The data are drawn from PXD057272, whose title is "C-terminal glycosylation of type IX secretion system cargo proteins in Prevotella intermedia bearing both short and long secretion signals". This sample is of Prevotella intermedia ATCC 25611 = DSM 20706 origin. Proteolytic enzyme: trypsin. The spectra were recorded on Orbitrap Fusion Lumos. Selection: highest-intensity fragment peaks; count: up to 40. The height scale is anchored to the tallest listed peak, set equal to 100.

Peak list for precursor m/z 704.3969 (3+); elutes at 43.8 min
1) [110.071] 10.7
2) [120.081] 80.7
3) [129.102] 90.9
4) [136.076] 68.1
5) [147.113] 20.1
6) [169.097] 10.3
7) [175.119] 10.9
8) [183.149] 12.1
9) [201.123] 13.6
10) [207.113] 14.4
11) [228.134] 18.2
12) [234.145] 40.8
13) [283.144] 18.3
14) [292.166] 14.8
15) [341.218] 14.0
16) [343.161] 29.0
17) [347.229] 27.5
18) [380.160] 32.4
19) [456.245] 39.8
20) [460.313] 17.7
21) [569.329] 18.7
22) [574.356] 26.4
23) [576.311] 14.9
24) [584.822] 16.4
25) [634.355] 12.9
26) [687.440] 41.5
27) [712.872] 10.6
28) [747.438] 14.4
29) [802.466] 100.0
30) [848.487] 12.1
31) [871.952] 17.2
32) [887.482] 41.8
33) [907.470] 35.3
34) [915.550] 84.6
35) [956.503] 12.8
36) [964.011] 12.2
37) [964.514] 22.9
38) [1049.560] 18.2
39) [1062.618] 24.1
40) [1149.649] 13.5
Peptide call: YKDKVLTNSFLDLNLISK
Posterior probability: 0.99
Chemical formula: C97H159N23O29
Observed mass: 2110.169 Da
Peak labels:
y7	802.466
y1-18	129.102
y8	915.550
imm(F)	120.081
imm(Y)	136.076
y6	687.440
y2	234.145
int(LDLN)	456.245
int(DLN)	343.161
y3	347.229
y5	574.356
y9	1062.618
y1	147.113
b9	1049.560
int(LN)	228.134
y4	460.313
b2	292.166
b6	747.438
int(LNL)	341.218
int(IS)	201.123
y10	1149.649
b5	634.355
b7	848.487
b12^2+	712.872